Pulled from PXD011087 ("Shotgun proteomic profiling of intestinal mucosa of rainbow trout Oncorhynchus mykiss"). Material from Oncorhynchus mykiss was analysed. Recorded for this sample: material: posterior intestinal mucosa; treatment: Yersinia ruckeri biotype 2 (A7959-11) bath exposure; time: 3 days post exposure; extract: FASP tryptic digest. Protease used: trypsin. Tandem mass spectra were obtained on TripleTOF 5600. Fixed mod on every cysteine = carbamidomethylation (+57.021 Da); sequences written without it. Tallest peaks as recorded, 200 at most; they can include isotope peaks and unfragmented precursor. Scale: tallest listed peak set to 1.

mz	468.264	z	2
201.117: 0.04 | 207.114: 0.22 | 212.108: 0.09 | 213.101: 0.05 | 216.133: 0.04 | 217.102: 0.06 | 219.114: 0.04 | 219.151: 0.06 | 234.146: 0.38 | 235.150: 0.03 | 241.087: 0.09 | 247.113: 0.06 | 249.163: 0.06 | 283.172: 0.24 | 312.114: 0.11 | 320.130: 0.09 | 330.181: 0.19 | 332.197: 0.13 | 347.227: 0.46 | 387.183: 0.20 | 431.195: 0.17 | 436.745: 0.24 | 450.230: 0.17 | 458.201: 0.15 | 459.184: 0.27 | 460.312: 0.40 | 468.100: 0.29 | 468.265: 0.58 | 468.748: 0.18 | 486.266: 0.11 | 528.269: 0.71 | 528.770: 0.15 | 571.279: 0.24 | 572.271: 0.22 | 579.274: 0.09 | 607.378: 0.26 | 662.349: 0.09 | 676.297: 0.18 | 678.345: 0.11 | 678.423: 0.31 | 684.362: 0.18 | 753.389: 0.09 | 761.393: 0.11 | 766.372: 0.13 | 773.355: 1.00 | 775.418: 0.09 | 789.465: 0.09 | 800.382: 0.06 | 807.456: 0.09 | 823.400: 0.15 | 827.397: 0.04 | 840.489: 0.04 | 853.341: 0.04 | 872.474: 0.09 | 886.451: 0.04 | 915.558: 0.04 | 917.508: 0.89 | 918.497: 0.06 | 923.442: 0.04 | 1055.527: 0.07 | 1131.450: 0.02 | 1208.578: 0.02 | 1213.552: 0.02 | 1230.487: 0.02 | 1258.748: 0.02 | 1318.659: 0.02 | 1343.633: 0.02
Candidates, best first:
1) QEAFLLSK, 0.99
PTMs: none | Formula: C43H70N10O13 | Theoretical neutral mass: 934.5124 Da | Intensity explained: 35% | Bond coverage: 6 of 7 | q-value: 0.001 | Observed mass: 934.513 Da
Ions assigned:
ion	m/z
y2-H2O	216.133
y2	234.146
y2 isotope	235.150
b3-NH3	312.114
int AFL	332.197
y3	347.227
b4-H2O	458.201
b4-NH3	459.184
y4	460.312
parent^2	468.265
b5-H2O	571.279
b5-NH3	572.271
y5	607.378
y6	678.423
b6-H2O	684.362
y7	807.456